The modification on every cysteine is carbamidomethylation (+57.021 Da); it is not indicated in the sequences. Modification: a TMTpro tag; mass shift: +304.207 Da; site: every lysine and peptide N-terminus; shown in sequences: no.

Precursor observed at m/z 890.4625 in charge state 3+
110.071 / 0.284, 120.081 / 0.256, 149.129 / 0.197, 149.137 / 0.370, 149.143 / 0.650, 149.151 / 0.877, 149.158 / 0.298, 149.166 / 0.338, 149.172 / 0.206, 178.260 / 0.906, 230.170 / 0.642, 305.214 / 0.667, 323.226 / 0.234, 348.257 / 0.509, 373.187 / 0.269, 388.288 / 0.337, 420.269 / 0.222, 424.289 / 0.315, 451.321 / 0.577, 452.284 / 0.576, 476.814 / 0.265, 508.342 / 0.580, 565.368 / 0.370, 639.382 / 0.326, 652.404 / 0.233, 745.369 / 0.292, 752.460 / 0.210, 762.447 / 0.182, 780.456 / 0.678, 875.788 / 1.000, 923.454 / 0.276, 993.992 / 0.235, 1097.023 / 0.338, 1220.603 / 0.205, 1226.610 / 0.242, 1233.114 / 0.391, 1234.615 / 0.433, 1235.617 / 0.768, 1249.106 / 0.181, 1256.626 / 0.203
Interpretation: FLSQPFQVAEVFTGHMGK and a calcium ion in place of two protons (+37.947 Da), position not fixed by the fragments - 0.40; alternatively another sequence or form - 0.60
Assignments: b4 at 780.46, whole tag at 305.21, y2 at 508.34, y1 at 451.32, b1 at 452.28, b2 at 565.37, y3 at 639.38, a1 at 424.29, imm. H at 110.07, int QPF at 373.19, imm. F at 120.08, b3 at 652.40, a4 at 752.46, b4-H2O at 762.45

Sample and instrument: Sample origin: Mus musculus. Experimental condition: material: heart. Peptides were generated by digestion with trypsin. MS/MS on Orbitrap Fusion Lumos, fragmentation by HCD.